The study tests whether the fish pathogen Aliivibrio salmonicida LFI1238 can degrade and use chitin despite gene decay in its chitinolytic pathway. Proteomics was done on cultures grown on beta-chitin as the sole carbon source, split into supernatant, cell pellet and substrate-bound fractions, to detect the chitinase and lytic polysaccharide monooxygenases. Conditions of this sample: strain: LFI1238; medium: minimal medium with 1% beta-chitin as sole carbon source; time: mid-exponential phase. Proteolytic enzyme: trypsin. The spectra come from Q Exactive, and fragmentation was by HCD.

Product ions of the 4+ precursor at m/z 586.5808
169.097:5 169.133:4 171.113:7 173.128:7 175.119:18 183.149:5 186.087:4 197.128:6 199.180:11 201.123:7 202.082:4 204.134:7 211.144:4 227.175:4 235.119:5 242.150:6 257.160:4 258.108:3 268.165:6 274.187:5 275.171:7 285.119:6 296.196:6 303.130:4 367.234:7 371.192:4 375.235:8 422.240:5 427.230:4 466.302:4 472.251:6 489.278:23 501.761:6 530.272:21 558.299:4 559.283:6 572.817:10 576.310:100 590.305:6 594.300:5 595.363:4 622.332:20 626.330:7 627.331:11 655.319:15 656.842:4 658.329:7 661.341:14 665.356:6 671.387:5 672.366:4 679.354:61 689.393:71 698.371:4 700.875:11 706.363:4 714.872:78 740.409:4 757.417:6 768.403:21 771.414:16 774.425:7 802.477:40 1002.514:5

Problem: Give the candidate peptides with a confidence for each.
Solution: LGAEFHIPHGLANALLISNTVR
Est. probability: 99%

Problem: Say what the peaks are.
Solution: b2 = 171.113, internal IS-CO = 173.128, y1 = 175.119, internal IP-CO = 183.149, internal AN = 186.087, internal LL-CO = 199.180, internal IS = 201.123, internal SN = 202.082, internal IP = 211.144, internal LL = 227.175, internal PH = 235.119, b3 = 242.150, y2-NH3 = 257.160, internal GAE = 258.108, y2 = 274.187, internal SNT-H2O = 285.119, internal SNT = 303.130, b4 = 371.192, y3 = 375.235, y4-NH3 = 472.251, y4 = 489.278, b9++ = 501.761, b10++ = 530.272, y5-H2O = 558.299, y5-NH3 = 559.283, y5 = 576.310, internal PHGLAN = 590.305, b12++ = 622.332, b6 = 655.319, y6-NH3 = 672.366, b13++ = 679.354, y6 = 689.393, b14-NH3++ = 706.363, b14++ = 714.872, a7 = 740.409, b7 = 768.403, b15++ = 771.414, y7 = 802.477, b9 = 1002.514

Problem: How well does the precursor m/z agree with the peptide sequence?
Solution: Calculation gives m/z 586.5788, hence an error of +3.5 ppm.

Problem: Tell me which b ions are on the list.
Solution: b2, b3, b4, b6, b7, b9, b10, b12, b13, b14 and b15.

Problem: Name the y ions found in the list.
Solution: y1, y2, y3, y4, y5, y6 and y7.

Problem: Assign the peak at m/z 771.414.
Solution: Peak m/z 771.414 -> b15++: the first 15 residues (LGAEFHIPHGLANAL), charge 2+.